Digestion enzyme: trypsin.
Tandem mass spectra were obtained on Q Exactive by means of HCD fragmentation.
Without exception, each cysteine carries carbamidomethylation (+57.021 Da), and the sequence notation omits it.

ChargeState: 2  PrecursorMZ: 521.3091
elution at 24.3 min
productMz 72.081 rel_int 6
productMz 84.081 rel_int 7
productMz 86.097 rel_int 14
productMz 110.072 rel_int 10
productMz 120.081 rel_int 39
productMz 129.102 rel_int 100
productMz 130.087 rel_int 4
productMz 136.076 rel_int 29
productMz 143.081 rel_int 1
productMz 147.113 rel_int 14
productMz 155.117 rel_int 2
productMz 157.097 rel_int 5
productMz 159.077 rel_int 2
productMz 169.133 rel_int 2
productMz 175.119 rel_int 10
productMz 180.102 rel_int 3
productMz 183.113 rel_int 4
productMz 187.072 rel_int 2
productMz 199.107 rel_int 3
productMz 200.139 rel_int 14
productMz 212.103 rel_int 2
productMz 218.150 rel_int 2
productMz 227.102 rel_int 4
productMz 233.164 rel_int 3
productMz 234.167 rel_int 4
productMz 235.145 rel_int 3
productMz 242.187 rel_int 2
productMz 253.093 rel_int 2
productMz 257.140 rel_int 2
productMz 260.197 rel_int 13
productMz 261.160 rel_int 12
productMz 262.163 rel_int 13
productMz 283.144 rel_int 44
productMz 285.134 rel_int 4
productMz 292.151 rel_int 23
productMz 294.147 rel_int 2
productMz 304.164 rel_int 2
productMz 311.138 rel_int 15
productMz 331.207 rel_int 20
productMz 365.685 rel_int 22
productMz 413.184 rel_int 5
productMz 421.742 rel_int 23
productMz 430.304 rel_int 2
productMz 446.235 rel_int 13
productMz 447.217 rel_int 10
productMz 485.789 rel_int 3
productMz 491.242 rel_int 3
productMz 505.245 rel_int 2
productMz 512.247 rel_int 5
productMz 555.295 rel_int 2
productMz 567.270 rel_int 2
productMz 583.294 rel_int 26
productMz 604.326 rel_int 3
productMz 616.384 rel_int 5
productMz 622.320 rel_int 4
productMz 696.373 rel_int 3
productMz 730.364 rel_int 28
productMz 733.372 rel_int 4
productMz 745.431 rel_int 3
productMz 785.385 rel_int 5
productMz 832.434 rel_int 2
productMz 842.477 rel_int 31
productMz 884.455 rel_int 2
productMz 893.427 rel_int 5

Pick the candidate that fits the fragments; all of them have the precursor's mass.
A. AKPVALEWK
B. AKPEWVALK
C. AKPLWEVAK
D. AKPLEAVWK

Chosen: B (AKPEWVALK). Number of matched b and y ions: 6 for A, 9 for B, 7 for C and 6 for D.

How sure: high
Ions assigned: y1-18 = 129.102; y7 = 842.477; y7(2+) = 421.742; b2 = 200.139; y1 = 147.113; imm. L/I = 86.097; y2 = 260.197; imm. K-17 = 84.081; imm. V = 72.081; int PEW = 413.184; y5 = 616.384; int PEWV = 512.247; y1-17 = 130.087; b2-17 = 183.113; y8(2+) = 485.789; int PEWVAL = 696.373; y6 = 745.431; y4 = 430.304; y2-18 = 242.187